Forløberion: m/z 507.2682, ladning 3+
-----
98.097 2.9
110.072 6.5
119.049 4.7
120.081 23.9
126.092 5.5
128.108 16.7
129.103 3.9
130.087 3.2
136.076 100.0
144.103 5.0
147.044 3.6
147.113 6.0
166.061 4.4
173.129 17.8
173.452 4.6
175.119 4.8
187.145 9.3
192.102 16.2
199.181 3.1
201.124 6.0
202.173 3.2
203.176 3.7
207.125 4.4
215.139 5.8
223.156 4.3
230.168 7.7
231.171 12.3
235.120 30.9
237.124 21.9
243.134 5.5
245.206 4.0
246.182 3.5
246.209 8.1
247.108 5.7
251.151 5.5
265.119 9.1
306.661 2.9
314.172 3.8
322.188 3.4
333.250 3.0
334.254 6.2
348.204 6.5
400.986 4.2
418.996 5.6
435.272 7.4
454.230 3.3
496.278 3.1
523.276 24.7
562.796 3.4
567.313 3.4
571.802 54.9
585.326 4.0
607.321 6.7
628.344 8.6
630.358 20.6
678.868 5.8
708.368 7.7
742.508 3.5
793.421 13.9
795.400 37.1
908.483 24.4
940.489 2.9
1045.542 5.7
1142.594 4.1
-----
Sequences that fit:
#1 YTIPHISTGDIFR - secure
Theoretical neutral mass: 1518.7831 Da
Precursor error: -0.2 ppm
Bonds covered: 11 of 12
Order not fixed by the main ion series: G9-D10
Ion assignments: 175.119 y1; 322.188 y2; 435.272 y3; 607.321 y5; 708.368 y6; 795.400 y7; 908.483 y8; 1045.542 y9; 523.276 y9²⁺; 1142.594 y10; 571.802 y10²⁺; 628.344 y11²⁺; 678.868 y12²⁺; 265.119 b2; 306.661 b5²⁺; 562.796 y10-H2O²⁺; 247.108 b2-H2O; 237.124 a2; 173.129 internal IS-CO; 187.145 internal TI-CO; 201.124 internal IS; 207.125 internal PH-CO; 215.139 internal TI; 223.156 internal HI-CO; 235.120 internal PH; 251.151 internal HI; 348.204 internal IPH; 110.072 immonium H; 120.081 immonium F; 136.076 immonium Y

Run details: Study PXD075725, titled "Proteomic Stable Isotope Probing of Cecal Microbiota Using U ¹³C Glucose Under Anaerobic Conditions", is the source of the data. Experimental condition: organism: mouse cecal microbiota; treatment: 100% U-13C glucose labelling; medium: deoxygenated M9 medium with 0.3 g/L sodium thioglycolate; setting: anaerobic incubation. Digest: trypsin. Fragmentation by HCD; spectra measured on Orbitrap Fusion Lumos.